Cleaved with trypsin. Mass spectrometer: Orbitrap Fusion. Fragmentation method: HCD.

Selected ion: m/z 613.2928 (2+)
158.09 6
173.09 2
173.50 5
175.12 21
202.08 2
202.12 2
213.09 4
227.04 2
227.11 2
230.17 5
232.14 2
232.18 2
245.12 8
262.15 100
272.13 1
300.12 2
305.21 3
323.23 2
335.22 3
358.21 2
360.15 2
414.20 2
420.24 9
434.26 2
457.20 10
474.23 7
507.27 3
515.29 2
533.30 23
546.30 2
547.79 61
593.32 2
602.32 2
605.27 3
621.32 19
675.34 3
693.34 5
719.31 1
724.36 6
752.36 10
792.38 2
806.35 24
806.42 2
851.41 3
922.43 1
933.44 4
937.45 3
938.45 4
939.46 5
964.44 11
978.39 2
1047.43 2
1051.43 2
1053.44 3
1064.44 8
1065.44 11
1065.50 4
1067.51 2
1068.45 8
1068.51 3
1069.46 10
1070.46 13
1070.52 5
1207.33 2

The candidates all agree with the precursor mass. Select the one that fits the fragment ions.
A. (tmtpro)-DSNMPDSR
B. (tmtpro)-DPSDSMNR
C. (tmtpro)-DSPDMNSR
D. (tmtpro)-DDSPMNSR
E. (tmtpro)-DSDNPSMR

(tmtpro)-DSNMPDSR, labeled A. In terms of matched b and y ions, the counts are 11 for A, 3 for B, 7 for C, 5 for D and 5 for E.

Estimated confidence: almost certain
Assignments: y1-NH3+ = 158.09, y1+ = 175.12, int(SN) = 202.08, int(PD) = 213.09, y2-NH3+ = 245.12, y2+ = 262.15, int(PDS) = 300.12, intact tag = 305.21, y3-NH3+ = 360.15, b1+ = 420.24, y4-NH3+ = 457.20, y4+ = 474.23, b2+ = 507.27, a3+ = 593.32, y5+ = 605.27, b3+ = 621.32, y6+ = 719.31, a4+ = 724.36, b4+ = 752.36, y7+ = 806.35, b6+ = 964.44